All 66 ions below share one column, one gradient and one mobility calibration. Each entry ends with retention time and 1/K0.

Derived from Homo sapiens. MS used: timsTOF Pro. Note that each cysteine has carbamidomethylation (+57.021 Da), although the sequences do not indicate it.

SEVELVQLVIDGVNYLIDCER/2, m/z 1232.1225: 114.6 min, 1/K0 1.325
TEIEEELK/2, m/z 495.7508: 34.1 min, 1/K0 0.838
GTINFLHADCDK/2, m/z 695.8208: 41.4 min, 1/K0 0.989
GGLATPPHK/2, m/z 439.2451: 47.2 min, 1/K0 0.809
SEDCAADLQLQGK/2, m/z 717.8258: 36.8 min, 1/K0 0.965
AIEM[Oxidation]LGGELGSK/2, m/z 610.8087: 42.4 min, 1/K0 0.910
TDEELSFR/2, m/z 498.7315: 32.7 min, 1/K0 0.817
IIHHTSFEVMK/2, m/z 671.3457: 28.8 min, 1/K0 1.000
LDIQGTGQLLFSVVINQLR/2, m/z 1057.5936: 110.2 min, 1/K0 1.222
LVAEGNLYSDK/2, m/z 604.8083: 37.0 min, 1/K0 0.915
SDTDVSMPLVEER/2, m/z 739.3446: 54.2 min, 1/K0 0.996
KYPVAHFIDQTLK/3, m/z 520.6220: 48.0 min, 1/K0 0.850
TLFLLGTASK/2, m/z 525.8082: 63.2 min, 1/K0 0.867
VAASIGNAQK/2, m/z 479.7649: 18.3 min, 1/K0 0.802
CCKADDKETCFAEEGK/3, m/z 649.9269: 20.1 min, 1/K0 0.857
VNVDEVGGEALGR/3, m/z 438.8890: 37.7 min, 1/K0 0.778
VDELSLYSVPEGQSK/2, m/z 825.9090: 58.0 min, 1/K0 1.037
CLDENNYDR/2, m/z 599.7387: 23.2 min, 1/K0 0.887
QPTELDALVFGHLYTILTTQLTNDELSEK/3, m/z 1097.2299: 109.0 min, 1/K0 1.086
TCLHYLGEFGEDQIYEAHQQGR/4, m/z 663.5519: 56.7 min, 1/K0 0.918
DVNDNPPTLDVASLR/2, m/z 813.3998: 63.8 min, 1/K0 1.054
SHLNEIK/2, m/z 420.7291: 2.6 min, 1/K0 0.785
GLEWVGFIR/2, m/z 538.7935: 77.9 min, 1/K0 0.865
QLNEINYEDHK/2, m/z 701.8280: 28.0 min, 1/K0 0.990
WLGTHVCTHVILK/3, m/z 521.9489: 45.5 min, 1/K0 0.813
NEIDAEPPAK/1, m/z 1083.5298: 45.7 min, 1/K0 1.342
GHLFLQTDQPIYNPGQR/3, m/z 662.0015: 55.4 min, 1/K0 0.892
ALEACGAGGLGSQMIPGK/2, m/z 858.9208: 61.2 min, 1/K0 1.052
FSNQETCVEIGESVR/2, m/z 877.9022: 46.8 min, 1/K0 1.057
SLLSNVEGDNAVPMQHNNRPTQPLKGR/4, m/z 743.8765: 45.8 min, 1/K0 0.896
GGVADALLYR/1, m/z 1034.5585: 53.8 min, 1/K0 1.264
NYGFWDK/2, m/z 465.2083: 46.5 min, 1/K0 0.796
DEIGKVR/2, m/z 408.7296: 12.7 min, 1/K0 0.778
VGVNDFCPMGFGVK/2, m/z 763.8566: 71.6 min, 1/K0 1.008
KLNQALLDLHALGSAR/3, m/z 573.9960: 55.3 min, 1/K0 0.886
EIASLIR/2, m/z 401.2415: 47.3 min, 1/K0 0.770
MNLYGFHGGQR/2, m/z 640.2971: 36.8 min, 1/K0 0.941
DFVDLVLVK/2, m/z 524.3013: 82.8 min, 1/K0 0.865
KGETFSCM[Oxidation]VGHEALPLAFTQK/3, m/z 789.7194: 57.8 min, 1/K0 0.980
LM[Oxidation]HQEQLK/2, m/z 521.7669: 4.6 min, 1/K0 0.862
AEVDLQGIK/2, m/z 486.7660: 40.5 min, 1/K0 0.817
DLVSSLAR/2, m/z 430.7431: 49.1 min, 1/K0 0.783
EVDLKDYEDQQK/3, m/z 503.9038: 34.1 min, 1/K0 0.825
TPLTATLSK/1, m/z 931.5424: 35.1 min, 1/K0 1.173
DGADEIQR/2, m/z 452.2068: 13.6 min, 1/K0 0.785
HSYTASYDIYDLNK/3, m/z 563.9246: 48.7 min, 1/K0 0.862
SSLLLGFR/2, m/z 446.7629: 62.2 min, 1/K0 0.803
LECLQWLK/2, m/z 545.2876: 62.0 min, 1/K0 0.868
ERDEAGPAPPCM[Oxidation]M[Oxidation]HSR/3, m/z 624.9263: 16.1 min, 1/K0 0.800
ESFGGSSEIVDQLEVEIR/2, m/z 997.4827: 84.3 min, 1/K0 1.160
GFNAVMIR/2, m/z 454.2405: 46.7 min, 1/K0 0.816
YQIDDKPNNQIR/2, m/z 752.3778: 29.4 min, 1/K0 1.000
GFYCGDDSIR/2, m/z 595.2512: 38.8 min, 1/K0 0.901
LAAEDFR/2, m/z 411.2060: 32.0 min, 1/K0 0.793
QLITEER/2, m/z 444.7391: 24.5 min, 1/K0 0.817
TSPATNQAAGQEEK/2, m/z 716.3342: 14.3 min, 1/K0 0.927
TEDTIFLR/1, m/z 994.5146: 48.0 min, 1/K0 1.222
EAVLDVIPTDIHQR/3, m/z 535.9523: 60.3 min, 1/K0 0.844
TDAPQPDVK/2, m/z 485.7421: 21.2 min, 1/K0 0.797
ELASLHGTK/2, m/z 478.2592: 17.1 min, 1/K0 0.825
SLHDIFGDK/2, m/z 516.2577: 50.3 min, 1/K0 0.825
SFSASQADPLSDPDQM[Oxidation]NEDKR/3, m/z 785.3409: 41.9 min, 1/K0 0.916
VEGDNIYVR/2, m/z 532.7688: 32.4 min, 1/K0 0.870
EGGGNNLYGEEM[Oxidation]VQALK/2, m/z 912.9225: 48.4 min, 1/K0 1.082
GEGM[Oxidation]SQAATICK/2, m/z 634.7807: 19.3 min, 1/K0 0.922
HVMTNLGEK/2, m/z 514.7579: 17.9 min, 1/K0 0.856